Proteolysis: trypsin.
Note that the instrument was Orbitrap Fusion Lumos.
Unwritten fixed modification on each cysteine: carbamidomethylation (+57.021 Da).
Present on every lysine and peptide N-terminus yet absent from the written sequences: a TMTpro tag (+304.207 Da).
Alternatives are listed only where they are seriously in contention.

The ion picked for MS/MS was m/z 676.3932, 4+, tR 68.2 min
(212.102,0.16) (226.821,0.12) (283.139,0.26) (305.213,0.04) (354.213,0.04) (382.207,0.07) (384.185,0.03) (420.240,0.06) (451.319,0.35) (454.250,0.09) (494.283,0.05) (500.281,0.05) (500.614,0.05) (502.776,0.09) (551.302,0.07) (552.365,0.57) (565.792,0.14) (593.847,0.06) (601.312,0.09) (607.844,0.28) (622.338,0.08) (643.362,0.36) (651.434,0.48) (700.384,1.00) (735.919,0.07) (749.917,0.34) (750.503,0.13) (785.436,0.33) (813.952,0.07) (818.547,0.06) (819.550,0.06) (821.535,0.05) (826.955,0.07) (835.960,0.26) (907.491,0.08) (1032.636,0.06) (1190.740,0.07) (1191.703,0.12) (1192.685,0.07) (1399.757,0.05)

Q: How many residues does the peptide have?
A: Length: 20 residues.

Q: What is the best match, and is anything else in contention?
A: RPDYAPPLANVATPNAVVTK
Chance of being right: 99%
Other contenders: none

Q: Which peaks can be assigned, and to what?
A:
mz,ion
451.319,y1
552.365,y2
651.434,y3
750.503,y4
821.535,y5
1032.636,y7
907.491,b5
454.250,b5^2+
502.776,b6^2+
551.302,b7^2+
607.844,b8^2+
643.362,b9^2+
1399.757,b10
700.384,b10^2+
749.917,b11^2+
785.436,b12^2+
835.960,b13^2+
826.955,b13-H2O^2+
212.102,internal PN
283.139,internal PNA
382.207,internal PNAV
384.185,internal ATPN
305.213,whole tag

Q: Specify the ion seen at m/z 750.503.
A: m/z 750.503 is due to y4, that is, the last 4 residues (VVTK), charge 1+.

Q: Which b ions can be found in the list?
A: b5, b6, b7, b8, b9, b10, b11, b12 and b13.

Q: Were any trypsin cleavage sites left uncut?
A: None were missed.